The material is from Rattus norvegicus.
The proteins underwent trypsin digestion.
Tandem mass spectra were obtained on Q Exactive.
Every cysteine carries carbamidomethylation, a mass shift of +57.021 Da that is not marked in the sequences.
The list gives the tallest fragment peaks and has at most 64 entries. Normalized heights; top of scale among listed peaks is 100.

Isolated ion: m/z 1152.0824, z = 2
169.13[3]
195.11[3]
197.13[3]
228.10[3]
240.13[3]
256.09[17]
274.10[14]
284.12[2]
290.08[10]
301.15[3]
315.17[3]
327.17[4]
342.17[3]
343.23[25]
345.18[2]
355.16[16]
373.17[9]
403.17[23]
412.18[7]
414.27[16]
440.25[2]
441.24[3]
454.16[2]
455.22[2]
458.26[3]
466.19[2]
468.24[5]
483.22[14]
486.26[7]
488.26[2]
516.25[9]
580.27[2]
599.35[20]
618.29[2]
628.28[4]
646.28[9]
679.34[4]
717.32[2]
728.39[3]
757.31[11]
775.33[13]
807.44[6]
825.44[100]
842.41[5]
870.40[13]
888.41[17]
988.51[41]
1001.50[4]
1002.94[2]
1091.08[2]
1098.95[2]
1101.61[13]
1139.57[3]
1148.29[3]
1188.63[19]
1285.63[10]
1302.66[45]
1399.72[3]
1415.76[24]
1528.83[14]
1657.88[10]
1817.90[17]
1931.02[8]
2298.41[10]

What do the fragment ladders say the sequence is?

The precursor ion at m/z 1152.0824 carries charge 2+, so its neutral mass is 2302.150 Da.

y series, C-terminal residue first, counted from water plus a proton (19.018):
y 343.23: +324.21 = a gap (residues unknown)
y 414.27: +71.04 = A
y 599.35: +185.08 = possibly A + N, or G + Q (order not shown)
y 728.39: +129.04 = E
y 825.44: +97.05 = P
y 988.51: +163.07 = Y
y 1101.61: +113.10 = L/I
y 1188.63: +87.02 = S
y 1302.66: +114.03 = N
y 1415.76: +113.10 = L/I
y 1528.83: +113.07 = L/I
y 1657.88: +129.05 = E
y 1817.90: +160.02 = C(+57.02)
Whole peptide (MH+) minus the last y ion: 485.26 = a gap (residues unknown)

b ladder from the N-terminus, baseline proton = 1.007:
b 274.10: +273.09 = possibly S + W (order not shown)
b 373.17: +99.07 = V
b 486.26: +113.09 = L/I
b 646.28: +160.02 = C(+57.02)
b 775.33: +129.05 = E
b 888.41: +113.08 = L/I
b 1001.50: +113.09 = L/I

From these steps alone: {273.09}VLCELLNSLYPE{185.08}A{324.21}. Leu and Ile weigh the same, so both are written L.

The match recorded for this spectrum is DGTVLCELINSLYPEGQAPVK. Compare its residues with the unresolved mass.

Gap 273.09 -> DGT (273.096)
Gap 185.08 -> GQ (185.080)
Gap 324.21 -> PVK (324.216)
Whole peptide: calculated 2302.151 Da, measured 2302.150.

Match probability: 0.99
Peak identities: 343.23 y3+, 414.27 y4+, 599.35 y6+, 728.39 y7+, 825.44 y8+, 988.51 y9+, 1101.61 y10+, 1188.63 y11+, 1302.66 y12+, 1415.76 y13+, 1528.83 y14+, 1657.88 y15+, 1817.90 y16+, 1931.02 y17+, 274.10 b3+, 373.17 b4+, 486.26 b5+, 646.28 b6+, 775.33 b7+, 888.41 b8+, 1001.50 b9+, 807.44 y8-H2O+, 1285.63 y12-NH3+, 256.09 b3-H2O+, 355.16 b4-H2O+, 468.24 b5-H2O+, 628.28 b6-H2O+, 757.31 b7-H2O+, 870.40 b8-H2O+, 345.18 a4+, 458.26 a5+, 618.29 a6+, 169.13 PV-CO internal, 197.13 PV internal, 284.12 PEG internal, 290.08 CE internal, 315.17 INS internal, 403.17 LCE internal, 412.18 PEGQ internal, 483.22 PEGQA internal, 516.25 LCEL internal, 580.27 PEGQAP internal